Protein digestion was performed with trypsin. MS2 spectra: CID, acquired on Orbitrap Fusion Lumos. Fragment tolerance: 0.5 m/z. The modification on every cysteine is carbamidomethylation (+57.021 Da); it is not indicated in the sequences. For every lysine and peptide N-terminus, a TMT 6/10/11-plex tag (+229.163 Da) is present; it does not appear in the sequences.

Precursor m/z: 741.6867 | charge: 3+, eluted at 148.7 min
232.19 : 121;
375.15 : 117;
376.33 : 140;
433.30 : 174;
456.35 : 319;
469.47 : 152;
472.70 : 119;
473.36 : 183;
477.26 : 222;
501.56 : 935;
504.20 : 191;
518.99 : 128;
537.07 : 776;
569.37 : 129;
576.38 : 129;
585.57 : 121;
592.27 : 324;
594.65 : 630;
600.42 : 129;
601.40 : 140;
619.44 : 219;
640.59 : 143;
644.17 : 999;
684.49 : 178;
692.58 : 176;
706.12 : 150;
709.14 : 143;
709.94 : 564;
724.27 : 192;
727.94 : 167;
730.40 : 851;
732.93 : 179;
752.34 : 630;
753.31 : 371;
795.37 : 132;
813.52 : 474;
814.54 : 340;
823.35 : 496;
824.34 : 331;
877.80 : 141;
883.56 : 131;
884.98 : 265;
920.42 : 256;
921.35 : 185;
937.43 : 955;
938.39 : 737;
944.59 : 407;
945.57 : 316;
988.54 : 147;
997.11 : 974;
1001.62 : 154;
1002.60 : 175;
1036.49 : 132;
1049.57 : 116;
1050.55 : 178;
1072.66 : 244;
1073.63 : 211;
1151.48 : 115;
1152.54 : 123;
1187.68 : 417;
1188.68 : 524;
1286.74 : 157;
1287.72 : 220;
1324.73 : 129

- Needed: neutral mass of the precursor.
  The expression (m/z − 1.00728) × 3 evaluates to 2222.038 Da.

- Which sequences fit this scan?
  ILLDEMGADVNACDNMGR
Match probability: 99%

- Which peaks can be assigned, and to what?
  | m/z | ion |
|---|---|
| 232.19 | y2 |
| 456.35 | b2 |
| 469.47 | y8²⁺ |
| 477.26 | y4 |
| 518.99 | y9²⁺ |
| 569.37 | b3 |
| 576.38 | y10²⁺ |
| 585.57 | b9-H2O²⁺ |
| 592.27 | y5 |
| 594.65 | b9²⁺ |
| 640.59 | y12²⁺ |
| 644.17 | b10²⁺ |
| 684.49 | b4 |
| 706.12 | y13²⁺ |
| 752.34 | y6 |
| 753.31 | y6+i |
| 813.52 | b5 |
| 823.35 | y7 |
| 824.34 | y7+i |
| 920.42 | y8-NH3 |
| 921.35 | y8-NH3+i |
| 937.43 | y8 |
| 944.59 | b6 |
| 1001.62 | b7 |
| 1036.49 | y9 |
| 1072.66 | b8 |
| 1073.63 | b8+i |
| 1151.48 | y10 |
| 1187.68 | b9 |
| 1286.74 | b10 |

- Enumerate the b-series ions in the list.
  b2, b3, b4, b5, b6, b7, b8, b9 and b10.

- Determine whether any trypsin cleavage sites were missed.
  Zero.

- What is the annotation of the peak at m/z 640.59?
  For m/z 640.59, the assignment is y12²⁺: the last 12 residues (GADVNACDNMGR), charge 2+.